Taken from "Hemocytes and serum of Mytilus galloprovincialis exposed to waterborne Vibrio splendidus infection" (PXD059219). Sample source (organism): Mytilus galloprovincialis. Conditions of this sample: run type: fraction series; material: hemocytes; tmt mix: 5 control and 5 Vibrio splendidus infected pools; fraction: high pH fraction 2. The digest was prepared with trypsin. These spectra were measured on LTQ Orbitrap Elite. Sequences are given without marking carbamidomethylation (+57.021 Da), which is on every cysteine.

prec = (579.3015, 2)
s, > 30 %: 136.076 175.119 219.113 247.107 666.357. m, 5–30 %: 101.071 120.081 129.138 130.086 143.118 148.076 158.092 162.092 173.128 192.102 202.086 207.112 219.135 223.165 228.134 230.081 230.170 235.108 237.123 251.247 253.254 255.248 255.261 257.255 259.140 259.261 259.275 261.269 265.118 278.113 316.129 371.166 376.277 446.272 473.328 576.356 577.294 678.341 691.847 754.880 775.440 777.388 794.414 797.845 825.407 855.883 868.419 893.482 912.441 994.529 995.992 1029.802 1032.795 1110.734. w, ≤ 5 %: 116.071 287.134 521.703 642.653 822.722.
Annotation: 175.119 = y1 | 446.272 = y4 | 666.357 = y6 | 794.414 = y7 | 893.482 = y8 | 994.529 = y9 | 265.118 = b2 | 158.092 = y1-NH3 | 259.140 = y2-NH3 | 777.388 = y7-NH3 | 247.107 = b2-H2O | 237.123 = a2 | 278.113 = internal-GYG | 101.071 = Imm-Q | 136.076 = Imm-Y
Proposed peptide: YTVQGYGLTR [near certain]
Modifications: none; Chemical formula: C52H80N14O16; Calculated monoisotopic mass: 1156.5877 Da; Precursor error: +0.7 ppm; Backbone bonds with an ion: 6 of 9; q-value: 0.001; Protein: Mitochondrial import receptor subunit TOM22 homolog (MGAL_10B005520, A0A8B6HEI8); Neutral mass: 1156.588 Da